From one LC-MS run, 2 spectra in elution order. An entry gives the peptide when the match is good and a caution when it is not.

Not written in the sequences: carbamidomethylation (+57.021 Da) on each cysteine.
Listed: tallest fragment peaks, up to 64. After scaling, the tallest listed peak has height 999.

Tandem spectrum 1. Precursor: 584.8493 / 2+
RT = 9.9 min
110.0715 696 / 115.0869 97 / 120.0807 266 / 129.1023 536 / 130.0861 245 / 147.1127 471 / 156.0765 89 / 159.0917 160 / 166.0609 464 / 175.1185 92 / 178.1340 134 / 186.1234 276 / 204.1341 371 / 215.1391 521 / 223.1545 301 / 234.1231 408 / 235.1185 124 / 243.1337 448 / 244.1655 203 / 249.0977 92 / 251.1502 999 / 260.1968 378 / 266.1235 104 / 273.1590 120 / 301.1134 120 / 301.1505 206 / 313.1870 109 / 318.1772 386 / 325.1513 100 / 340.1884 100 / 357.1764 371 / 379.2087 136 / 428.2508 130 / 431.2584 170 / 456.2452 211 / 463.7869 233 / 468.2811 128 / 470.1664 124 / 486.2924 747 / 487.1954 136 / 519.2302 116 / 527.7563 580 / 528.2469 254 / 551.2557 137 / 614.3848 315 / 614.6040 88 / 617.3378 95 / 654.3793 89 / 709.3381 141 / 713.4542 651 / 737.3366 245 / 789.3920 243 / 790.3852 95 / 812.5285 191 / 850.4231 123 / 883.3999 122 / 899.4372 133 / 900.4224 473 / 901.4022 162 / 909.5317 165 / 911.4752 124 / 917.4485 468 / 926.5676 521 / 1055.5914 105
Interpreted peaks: 486.2924: y4, 713.4542: y6, 129.1023: y1-18, 215.1391: a2, 926.5676: y8, 147.1127: y1, 243.1337: b2, 260.1968: y2, 357.1764: b3, 614.3848: y5, 130.0861: y1-17, 463.7869: y8^2+, 456.2452: b4, 812.5285: y7, 909.5317: y8-17, 428.2508: a4, 468.2811: y4-18, 313.1870: int(NVV), 340.1884: int(PEI)
Proposed sequence: LENVVKPEIK
P(correct): 99%
Mods: none
Theoretical neutral mass: 1167.6863 Da
Precursor mass error: -1.9 ppm
Protein match: ATP synthase subunit 5, mitochondrial (ATP5, P09457)
Order not fixed by the main ion series: L1-E2, P7-E8

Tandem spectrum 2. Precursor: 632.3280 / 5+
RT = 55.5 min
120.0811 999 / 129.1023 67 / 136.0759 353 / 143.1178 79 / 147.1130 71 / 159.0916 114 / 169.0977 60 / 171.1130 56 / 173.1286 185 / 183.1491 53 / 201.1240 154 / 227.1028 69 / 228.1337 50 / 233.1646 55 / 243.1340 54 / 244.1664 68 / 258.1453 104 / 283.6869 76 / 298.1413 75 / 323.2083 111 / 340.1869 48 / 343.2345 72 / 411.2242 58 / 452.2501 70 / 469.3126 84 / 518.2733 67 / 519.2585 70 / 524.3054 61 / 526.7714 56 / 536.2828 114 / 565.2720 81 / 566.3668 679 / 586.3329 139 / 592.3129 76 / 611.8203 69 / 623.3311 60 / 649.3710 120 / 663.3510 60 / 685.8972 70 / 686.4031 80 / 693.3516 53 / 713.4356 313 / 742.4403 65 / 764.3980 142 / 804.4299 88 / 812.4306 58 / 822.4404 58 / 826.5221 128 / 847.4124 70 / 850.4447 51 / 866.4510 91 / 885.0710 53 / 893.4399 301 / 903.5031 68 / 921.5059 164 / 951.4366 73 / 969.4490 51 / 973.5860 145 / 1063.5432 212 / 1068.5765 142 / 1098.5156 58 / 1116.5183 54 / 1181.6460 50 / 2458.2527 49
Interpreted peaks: 120.0811: imm(F), 136.0759: imm(Y), 159.0916: imm(W), 866.4510: b8, 147.1130: y1, 519.2585: int(NEKF), 611.8203: b11^2+, 129.1023: y1-18, 526.7714: b9^2+, 693.3516: b12^2+
Proposed sequence: QRPGQGLEWIGYINPGNGYTKYNEKFK
P(correct): 60%

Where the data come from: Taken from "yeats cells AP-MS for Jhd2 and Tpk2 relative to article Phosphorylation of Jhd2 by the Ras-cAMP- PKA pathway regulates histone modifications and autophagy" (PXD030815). Organism of origin: Saccharomyces cerevisiae. Sample conditions: material: affinity-purified protein complexes from cell lysate; medium: YPD rich medium; time: grown to OD600 1.0; extract: anti-FLAG or IgG bead affinity purification, on-bead trypsin digest. Cleavage enzyme: trypsin. Spectra were recorded on Q Exactive HF using HCD fragmentation.